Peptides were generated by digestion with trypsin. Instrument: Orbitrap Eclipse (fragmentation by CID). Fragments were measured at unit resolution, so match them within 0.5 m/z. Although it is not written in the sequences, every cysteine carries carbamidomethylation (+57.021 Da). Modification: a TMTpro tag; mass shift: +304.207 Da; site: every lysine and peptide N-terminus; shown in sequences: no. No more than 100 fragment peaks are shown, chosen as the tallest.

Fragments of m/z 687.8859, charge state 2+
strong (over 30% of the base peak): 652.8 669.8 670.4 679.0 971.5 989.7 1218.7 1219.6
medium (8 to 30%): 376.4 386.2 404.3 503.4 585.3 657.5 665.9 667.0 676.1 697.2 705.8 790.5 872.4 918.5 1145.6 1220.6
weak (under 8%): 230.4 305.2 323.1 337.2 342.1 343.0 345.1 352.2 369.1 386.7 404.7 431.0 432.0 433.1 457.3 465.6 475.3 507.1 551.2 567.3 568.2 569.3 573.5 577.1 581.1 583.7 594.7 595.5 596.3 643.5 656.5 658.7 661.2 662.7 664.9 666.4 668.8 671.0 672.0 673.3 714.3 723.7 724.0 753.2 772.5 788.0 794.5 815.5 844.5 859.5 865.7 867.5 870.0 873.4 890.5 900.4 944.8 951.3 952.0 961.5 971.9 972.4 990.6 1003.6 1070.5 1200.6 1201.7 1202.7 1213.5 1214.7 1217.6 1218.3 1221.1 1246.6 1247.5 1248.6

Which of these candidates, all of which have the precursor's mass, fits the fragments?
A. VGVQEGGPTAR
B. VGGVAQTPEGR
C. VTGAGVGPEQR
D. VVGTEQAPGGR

(D)

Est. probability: 99%
Peak annotations: [(679.0, "parent-H2O++"), (971.5, "y10+"), (989.7, "b7+"), (404.3, "b1+"), (872.4, "y9+"), (585.3, "y6+"), (790.5, "b5+"), (503.4, "b2+"), (386.2, "y4+"), (918.5, "b6+"), (376.4, "a1+"), (369.1, "y4-NH3+"), (643.5, "b4-H2O+"), (568.2, "y6-NH3+"), (457.3, "y5+"), (815.5, "y8+"), (1200.6, "b10+"), (714.3, "y7+"), (772.5, "b5-H2O+"), (475.3, "a2+"), (990.6, "b7+ isotope"), (873.4, "y9+ isotope"), (569.3, "y6-NH3+ isotope")]